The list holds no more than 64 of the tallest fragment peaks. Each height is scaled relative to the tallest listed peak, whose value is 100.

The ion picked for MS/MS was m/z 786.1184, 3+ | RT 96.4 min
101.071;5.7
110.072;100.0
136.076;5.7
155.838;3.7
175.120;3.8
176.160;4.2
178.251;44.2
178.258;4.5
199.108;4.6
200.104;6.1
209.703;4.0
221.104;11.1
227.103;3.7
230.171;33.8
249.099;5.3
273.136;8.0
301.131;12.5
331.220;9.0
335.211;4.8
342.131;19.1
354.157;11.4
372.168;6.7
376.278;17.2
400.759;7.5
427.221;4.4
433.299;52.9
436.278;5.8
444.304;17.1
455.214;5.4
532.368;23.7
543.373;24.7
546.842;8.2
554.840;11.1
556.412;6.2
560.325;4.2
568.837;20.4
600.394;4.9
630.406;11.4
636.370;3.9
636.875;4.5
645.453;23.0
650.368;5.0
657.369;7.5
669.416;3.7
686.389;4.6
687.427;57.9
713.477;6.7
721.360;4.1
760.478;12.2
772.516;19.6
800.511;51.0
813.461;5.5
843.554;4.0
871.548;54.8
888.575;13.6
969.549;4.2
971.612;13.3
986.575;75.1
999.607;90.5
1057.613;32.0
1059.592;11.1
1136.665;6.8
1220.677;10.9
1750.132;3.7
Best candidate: [TMT6plex]-TIVSGIAQHYAPEDLVGK[TMT6plex]
Confidence: high, 99%
Modified residues: a TMT 6/10/11-plex tag on the N-terminus and a TMT 6/10/11-plex tag on K18
Calculated mass: 2355.3204 Da
Error: +5.5 ppm
Cleavages seen: 16 of 17
Protein match: Methionine--tRNA ligase (metG, B8FY31)
Observed mass: 2355.333 Da
Order not fixed by the main ion series: P12-E13
Fragment matches:
101.071 → imm. Q
110.072 → imm. H
136.076 → imm. Y
199.108 → internal PE-CO
200.104 → internal AQ
227.103 → internal PE
230.171 → tag ion
273.136 → internal HY-CO
301.131 → internal HY
331.220 → b1
342.131 → internal PED
372.168 → internal HYA
376.278 → y1
433.299 → y2
444.304 → b2
455.214 → internal PEDL
532.368 → y3
543.373 → b3
560.325 → b9-NH3(2+)
568.837 → b9(2+)
630.406 → b4
645.453 → y4
650.368 → b10(2+)
669.416 → b5-H2O
687.427 → b5
760.478 → y5
772.516 → a6
800.511 → b6
843.554 → a7
871.548 → b7
969.549 → y7-NH3
971.612 → a8
986.575 → y7
999.607 → b8
1057.613 → y8
1136.665 → b9
1220.677 → y9

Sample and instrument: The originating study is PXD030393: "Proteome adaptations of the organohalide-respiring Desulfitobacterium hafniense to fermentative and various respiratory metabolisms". The sample was sourced from Desulfitobacterium hafniense DCB-2. The proteins were cleaved with trypsin. Acquired on Orbitrap Fusion Lumos with HCD.